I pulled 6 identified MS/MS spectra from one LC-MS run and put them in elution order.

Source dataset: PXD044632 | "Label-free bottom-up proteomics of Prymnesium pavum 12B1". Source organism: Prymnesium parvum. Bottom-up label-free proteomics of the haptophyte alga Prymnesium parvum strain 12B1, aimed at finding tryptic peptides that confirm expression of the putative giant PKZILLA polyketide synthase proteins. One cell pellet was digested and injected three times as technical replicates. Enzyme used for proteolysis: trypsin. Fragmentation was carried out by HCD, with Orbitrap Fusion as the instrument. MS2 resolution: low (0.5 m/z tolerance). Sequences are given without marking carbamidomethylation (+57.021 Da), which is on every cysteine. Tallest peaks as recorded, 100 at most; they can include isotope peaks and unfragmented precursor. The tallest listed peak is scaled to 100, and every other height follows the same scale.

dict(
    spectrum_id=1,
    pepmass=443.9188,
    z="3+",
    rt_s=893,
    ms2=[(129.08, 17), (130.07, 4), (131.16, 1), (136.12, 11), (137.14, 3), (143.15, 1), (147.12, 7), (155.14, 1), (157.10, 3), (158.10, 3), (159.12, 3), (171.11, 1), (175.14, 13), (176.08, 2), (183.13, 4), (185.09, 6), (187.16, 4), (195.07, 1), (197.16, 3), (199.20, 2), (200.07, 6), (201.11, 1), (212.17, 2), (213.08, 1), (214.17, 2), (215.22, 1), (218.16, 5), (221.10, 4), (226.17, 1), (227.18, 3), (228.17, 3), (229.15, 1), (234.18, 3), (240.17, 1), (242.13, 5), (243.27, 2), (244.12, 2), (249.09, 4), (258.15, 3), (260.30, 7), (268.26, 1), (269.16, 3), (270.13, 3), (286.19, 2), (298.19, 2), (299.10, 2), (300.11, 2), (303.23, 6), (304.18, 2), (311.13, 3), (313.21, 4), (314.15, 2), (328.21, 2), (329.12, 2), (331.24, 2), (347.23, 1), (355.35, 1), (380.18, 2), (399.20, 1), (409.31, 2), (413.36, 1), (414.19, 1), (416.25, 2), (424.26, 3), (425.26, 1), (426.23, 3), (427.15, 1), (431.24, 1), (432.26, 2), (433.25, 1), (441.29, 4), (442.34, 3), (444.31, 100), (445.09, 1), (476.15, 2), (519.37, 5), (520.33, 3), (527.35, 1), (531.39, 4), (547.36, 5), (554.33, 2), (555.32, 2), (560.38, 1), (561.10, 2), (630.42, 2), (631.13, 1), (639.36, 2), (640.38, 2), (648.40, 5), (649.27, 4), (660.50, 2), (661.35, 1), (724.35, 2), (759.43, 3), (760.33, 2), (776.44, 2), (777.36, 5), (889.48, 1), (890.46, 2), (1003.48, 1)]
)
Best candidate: KAQLLQESEKR (prob. 99%)
Formula: C56H100N18O19; Cleavages seen: 9 of 10; Residues whose order the peaks leave open: K1-A2
Peak annotations:
157.10	y(1)-H2O
175.14	y(1)
183.13	b(2)-NH3
200.07	b(2)
260.30	y(4)^2
286.19	y(2)-NH3
303.23	y(2)
328.21	b(3)
413.36	a(4)
424.26	b(4)-NH3
425.26	b(4)-NH3 M+1
432.26	y(3)
441.29	b(4)
519.37	y(4)
554.33	b(5)
648.40	y(5)
776.44	y(6)
889.48	y(7)

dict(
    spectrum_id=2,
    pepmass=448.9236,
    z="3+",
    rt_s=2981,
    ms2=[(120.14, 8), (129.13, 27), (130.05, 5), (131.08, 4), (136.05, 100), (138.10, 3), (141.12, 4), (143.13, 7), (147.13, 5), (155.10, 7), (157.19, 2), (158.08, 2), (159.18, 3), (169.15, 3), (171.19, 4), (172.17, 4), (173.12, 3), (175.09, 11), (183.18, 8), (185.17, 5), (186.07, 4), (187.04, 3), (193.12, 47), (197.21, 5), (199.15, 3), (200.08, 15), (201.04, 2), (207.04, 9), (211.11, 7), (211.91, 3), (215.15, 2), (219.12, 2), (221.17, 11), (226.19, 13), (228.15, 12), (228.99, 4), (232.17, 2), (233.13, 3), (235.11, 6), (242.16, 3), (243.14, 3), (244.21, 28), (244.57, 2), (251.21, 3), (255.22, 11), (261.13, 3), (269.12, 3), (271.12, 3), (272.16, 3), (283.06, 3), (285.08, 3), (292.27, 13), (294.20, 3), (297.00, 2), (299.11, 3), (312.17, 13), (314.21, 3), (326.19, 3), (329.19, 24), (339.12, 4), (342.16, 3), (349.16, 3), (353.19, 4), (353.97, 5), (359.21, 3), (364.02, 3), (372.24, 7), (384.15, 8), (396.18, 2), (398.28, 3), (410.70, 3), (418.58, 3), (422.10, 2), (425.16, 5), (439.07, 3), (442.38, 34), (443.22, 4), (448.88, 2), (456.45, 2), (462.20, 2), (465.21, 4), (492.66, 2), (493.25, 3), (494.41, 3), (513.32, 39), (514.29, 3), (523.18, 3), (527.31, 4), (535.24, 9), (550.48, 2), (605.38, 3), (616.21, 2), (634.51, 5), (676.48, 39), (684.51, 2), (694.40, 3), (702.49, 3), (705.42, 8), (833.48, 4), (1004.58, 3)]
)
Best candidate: INLGNGAAVYKPK (prob. 99%)
Formula: C61H101N17O17; Cleavages seen: 9 of 12; Organism: Prymnesium parvum; Residues whose order the peaks leave open: I1-N2, G6-A7, A8-V9
Peak annotations:
129.13	y(1)-H2O
136.05	Y immonium
147.13	y(1)
200.08	a(2)
211.11	b(2)-NH3
226.19	y(2)-H2O
228.15	b(2)
244.21	y(2)
372.24	y(3)
398.28	b(4)
535.24	y(4)
705.42	y(6)
833.48	y(8)
1004.58	y(10)

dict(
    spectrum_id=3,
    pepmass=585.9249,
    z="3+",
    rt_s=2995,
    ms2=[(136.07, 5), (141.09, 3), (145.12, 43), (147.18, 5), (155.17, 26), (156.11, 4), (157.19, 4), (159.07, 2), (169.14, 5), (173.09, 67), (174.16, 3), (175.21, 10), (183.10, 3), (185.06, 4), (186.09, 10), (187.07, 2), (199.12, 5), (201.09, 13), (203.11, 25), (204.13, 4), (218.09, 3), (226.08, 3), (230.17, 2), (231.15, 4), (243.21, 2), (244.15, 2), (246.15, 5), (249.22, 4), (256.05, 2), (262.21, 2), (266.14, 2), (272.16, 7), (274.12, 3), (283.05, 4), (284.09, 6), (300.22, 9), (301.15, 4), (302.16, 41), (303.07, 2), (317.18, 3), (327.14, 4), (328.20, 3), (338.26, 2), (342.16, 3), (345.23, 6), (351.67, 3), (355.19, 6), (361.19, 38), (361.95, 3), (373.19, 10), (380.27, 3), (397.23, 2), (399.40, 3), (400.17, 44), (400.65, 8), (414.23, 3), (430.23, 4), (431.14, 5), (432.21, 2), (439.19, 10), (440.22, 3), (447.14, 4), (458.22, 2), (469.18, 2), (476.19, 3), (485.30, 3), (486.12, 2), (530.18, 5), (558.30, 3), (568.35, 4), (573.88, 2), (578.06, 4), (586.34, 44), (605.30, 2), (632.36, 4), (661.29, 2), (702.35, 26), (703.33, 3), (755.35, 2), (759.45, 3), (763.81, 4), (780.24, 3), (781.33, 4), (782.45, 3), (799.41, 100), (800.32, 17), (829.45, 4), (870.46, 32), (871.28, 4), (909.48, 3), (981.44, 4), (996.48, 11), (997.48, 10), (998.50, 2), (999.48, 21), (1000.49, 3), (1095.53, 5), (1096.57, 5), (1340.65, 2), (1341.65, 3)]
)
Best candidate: VMGQNMVSESDMGKDK (prob. 90%)
Formula: C69H118N20O27S3; Cleavages seen: 9 of 15; Organism: Prymnesium parvum; Residues whose order the peaks leave open: V1-M2, G3-Q4, S10-K14
Peak annotations:
147.18	y(1)
203.11	a(2)
231.15	b(2)
244.15	y(2)-H2O
262.21	y(2)
373.19	y(3)-NH3
530.18	b(5)
661.29	b(6)
780.24	y(7)
909.48	y(8)
996.48	y(9)
1095.53	y(10)
1340.65	y(12)

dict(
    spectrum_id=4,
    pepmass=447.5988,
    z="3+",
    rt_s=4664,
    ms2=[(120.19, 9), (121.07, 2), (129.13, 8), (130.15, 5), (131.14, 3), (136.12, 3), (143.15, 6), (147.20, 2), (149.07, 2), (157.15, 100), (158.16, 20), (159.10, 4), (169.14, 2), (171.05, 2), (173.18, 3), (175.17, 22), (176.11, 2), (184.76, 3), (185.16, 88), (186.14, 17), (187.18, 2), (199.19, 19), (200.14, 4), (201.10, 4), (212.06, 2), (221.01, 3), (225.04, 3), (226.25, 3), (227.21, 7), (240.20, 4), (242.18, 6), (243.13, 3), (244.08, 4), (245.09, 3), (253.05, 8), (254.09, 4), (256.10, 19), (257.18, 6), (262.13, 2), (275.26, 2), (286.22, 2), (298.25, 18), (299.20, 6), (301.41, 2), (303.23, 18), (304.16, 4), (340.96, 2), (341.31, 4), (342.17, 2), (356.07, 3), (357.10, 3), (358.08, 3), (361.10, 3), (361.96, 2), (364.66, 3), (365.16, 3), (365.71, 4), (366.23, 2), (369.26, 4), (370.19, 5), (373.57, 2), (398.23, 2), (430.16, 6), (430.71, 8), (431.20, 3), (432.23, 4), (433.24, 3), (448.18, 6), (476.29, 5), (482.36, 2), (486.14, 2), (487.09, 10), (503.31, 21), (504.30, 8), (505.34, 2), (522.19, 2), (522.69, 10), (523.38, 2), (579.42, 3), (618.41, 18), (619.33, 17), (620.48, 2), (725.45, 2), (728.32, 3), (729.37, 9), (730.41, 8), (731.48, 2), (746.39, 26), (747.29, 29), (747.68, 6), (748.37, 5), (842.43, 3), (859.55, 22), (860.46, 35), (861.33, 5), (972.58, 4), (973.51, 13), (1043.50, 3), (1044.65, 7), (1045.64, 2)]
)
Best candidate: LALAIIQDAEKR (prob. 99%)
Formula: C59H105N17O18; Cleavages seen: 10 of 11; Organism: Prymnesium parvum; Residues whose order the peaks leave open: L1-A2
Peak annotations:
157.15	a(2) or y(1)-H2O
175.17	y(1)
185.16	b(2)
298.25	b(3)
303.23	y(2)
369.26	b(4)
430.71	y(7)^2
432.23	y(3)
482.36	b(5)
487.09	y(8)^2
503.31	y(4)
504.30	y(4) M+1
522.69	y(9)^2
618.41	y(5)
729.37	y(6)-NH3
746.39	y(6)
859.55	y(7)
972.58	y(8)

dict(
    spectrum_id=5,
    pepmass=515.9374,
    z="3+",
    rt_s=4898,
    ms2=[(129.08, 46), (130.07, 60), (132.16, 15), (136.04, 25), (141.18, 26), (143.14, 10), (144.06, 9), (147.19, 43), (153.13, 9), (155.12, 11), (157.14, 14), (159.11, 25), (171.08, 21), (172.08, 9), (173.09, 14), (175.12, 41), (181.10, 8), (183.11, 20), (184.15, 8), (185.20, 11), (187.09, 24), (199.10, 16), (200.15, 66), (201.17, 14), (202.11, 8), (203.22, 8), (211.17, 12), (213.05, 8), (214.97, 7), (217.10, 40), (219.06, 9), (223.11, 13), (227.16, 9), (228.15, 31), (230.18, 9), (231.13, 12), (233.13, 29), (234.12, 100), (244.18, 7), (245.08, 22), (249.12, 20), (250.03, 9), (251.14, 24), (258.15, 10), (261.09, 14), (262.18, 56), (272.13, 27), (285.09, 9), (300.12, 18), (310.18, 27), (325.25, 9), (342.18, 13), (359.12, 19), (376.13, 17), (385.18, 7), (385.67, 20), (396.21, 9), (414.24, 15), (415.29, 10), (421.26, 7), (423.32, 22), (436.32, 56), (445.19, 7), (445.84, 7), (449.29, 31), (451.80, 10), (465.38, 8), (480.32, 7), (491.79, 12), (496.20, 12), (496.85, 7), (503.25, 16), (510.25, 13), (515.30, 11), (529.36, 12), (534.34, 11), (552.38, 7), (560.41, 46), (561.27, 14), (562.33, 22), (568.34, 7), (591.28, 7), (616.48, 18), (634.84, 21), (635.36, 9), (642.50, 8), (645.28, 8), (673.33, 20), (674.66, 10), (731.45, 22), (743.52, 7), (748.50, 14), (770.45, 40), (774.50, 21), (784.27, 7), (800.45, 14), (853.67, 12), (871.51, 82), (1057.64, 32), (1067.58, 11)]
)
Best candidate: NFNLGEPTIHIYK (prob. 99%)
Formula: C72H108N18O20; Cleavages seen: 10 of 12; Organism: Prymnesium parvum; Residues whose order the peaks leave open: N1-F2, G5-E6
Peak annotations:
129.08	y(1)-H2O
136.04	Y immonium
147.19	y(1)
234.12	a(2)
244.18	b(2)-H2O
262.18	b(2)
310.18	y(2)
376.13	b(3)
423.32	y(3)
436.32	y(7)^2
510.25	parent-H2O^3
529.36	y(9)^2 or b(5)-NH3
560.41	y(4)
561.27	y(4) M+1
562.33	b(10)^2
673.33	y(5)
774.50	y(6)
871.51	y(7)
1057.64	y(9)

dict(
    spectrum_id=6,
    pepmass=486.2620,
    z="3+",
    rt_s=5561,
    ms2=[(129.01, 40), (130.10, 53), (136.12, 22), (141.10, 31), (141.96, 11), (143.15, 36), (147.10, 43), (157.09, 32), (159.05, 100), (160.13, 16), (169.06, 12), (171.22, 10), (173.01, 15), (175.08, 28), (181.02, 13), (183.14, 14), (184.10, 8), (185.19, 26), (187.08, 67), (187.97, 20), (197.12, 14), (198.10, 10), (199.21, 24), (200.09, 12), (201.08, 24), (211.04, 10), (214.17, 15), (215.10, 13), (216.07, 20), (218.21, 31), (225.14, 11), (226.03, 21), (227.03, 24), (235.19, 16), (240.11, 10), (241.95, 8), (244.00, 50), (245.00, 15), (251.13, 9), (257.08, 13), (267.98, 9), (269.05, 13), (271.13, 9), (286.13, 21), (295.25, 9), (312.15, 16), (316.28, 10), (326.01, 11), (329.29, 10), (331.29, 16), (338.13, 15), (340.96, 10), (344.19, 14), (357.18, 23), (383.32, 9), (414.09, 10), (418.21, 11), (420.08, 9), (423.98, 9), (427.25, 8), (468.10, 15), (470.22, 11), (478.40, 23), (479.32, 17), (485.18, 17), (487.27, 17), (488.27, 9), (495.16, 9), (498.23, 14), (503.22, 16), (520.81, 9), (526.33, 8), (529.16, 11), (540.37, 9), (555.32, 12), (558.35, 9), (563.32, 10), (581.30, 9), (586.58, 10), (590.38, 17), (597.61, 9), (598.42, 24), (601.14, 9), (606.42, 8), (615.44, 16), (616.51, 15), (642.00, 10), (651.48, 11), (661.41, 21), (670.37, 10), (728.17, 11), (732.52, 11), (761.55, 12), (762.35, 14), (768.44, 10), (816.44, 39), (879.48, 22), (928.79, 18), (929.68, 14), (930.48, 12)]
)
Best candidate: DAVNELSLHFLAK (prob. 99%)
Formula: C66H105N17O20; Cleavages seen: 7 of 12; Organism: Prymnesium parvum; Residues whose order the peaks leave open: D1-A2, N4-L8
Peak annotations:
129.01	y(1)-H2O
130.10	y(1)-NH3
147.10	y(1)
159.05	a(2)
169.06	b(2)-H2O
187.08	b(2)
218.21	y(2)
286.13	b(3)
331.29	y(3)
478.40	y(4)
586.58	y(10)^2
615.44	y(5)